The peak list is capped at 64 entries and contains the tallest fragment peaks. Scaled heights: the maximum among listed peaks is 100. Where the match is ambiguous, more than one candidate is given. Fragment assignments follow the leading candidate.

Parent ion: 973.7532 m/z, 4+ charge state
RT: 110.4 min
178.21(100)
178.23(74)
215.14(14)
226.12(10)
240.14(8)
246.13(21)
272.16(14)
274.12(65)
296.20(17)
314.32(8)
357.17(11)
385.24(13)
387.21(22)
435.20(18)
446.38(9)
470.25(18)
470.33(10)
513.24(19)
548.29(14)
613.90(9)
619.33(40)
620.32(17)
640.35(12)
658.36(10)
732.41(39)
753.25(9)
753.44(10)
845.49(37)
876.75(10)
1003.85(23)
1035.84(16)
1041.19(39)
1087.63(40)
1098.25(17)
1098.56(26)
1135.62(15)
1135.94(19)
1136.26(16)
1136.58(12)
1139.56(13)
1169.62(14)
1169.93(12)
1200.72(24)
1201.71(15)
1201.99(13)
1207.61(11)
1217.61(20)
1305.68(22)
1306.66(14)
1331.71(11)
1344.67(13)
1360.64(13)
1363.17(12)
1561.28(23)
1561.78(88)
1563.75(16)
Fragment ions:
- y3 +EMR, 435.20
- y4 +I, 548.29
- y5 +A, 619.33
- y6 +L, 732.41
- y7 +I, 845.49
- y8 +K[+114.0429], 1087.63
- y9 +L, 1200.72
- y26^2, 1561.28
- y26^3, 1041.19
- b2 +LC[+57.0215], 274.12
- b3 +L, 387.21
- b6 +TLG, 658.36
- b4-H2O, 470.25
- b6-H2O, 640.35
- b7-H2O, 753.44
- a2, 246.13
- TLG internal, 272.16
- LTLG internal, 385.24
First choice: LC[+57.0215]LTLGIPQATDPDKTYELTTDNMLK[+114.0429]ILAIEMR (prob. 90%)
Elemental formula: C169H283N43O55S3 | Precursor error: +0.1 ppm | Explained intensity: 38% | Bonds covered: 11 of 32 | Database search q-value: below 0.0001 | Protein match: E3 ubiquitin-protein ligase RNF213 (RNF213, Q63HN8) | Protein positions: 2377-2409 | Species: Homo sapiens

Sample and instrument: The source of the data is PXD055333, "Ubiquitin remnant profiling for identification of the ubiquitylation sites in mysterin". The biological material was derived from Homo sapiens. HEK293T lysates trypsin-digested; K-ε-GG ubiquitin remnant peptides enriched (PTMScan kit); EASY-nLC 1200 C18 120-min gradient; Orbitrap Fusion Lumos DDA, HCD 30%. Digest: trypsin. The spectra come from Orbitrap Fusion Lumos, and fragmentation was by HCD.